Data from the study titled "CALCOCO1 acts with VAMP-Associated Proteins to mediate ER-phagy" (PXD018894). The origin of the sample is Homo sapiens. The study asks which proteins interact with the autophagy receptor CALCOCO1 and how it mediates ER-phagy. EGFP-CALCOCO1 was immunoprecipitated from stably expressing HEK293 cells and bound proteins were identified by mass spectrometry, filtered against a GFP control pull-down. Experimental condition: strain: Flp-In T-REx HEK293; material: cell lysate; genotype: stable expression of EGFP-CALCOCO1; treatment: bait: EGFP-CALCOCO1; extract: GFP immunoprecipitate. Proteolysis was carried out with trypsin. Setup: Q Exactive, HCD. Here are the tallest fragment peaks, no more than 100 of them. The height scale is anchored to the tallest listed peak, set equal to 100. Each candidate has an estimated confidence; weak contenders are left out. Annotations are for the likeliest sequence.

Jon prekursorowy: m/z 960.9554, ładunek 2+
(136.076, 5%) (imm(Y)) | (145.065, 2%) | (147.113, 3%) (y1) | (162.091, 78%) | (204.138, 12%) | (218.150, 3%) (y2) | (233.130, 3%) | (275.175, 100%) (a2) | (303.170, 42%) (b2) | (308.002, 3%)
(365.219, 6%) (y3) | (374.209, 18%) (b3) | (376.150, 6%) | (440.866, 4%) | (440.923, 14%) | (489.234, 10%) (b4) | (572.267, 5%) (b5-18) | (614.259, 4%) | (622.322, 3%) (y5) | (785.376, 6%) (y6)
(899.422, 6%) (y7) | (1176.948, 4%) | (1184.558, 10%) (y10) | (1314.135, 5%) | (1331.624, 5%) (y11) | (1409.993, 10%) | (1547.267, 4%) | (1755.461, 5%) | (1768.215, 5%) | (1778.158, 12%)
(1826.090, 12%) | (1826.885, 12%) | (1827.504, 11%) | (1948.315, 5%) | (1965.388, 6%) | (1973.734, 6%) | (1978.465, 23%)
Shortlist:
  (+26.02)-IYADTFGDINYQEFAK | probable
Mods: an acetaldehyde adduct on the N-terminus | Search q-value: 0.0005 | Precursor neutral mass: 1919.896 Da | Order taken from the database: I1-Y2, G7-I9, Q12-E13